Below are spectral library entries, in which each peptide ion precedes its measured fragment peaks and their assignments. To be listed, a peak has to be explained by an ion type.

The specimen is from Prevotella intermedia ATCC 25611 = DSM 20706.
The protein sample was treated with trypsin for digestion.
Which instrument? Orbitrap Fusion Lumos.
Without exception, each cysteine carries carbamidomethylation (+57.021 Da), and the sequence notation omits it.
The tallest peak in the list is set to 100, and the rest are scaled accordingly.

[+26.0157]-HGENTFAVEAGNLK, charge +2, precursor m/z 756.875
102.055=8 <Imm-E>
110.071=28 <Imm-H>
120.080=10 <Imm-F>
129.102=52 <y1-H2O>
130.086=21 <y1-NH3>
136.087=40 <a1>
147.113=52 <y1>
164.082=34 <b1>
172.071=8 <int(GN)>
193.108=7 <a2>
221.103=22 <b2>
243.108=10 <int(AGN)>
260.197=38 <y2>
322.151=7 <a3>
350.146=34 <b3>
357.214=13 <y3-NH3>
374.240=15 <y3>
392.175=12 <b7 2+>
414.235=8 <y4-NH3>
431.262=33 <y4>
436.195=7 <a4>
441.709=17 <b8 2+>
464.189=28 <b4>
485.272=7 <y5-NH3>
502.298=43 <y5>
506.230=19 <b9 2+>
547.227=19 <b5-H2O>
565.236=13 <b5>
613.331=8 <y6-H2O>
614.314=7 <y6-NH3>
631.341=33 <y6>
683.822=7 <b13 2+>
694.294=27 <b6-H2O>
712.304=27 <b6>
730.407=16 <y7>
747.870=30 <parent-H2O 2+>
748.366=48 <parent-NH3 2+>
766.321=7 <b7-NH3>
783.341=100 <b7>
801.447=23 <y8>
854.413=18 <a8>
882.410=79 <b8>
948.514=22 <y9>
1011.452=58 <b9>
1049.561=15 <y10>
1082.490=27 <b10>
1139.510=38 <b11>
1163.608=15 <y11>
1225.566=10 <a12>
1253.553=53 <b12>
1292.649=7 <y12>
1349.667=29 <y13>
1366.633=14 <b13>
Reliability: good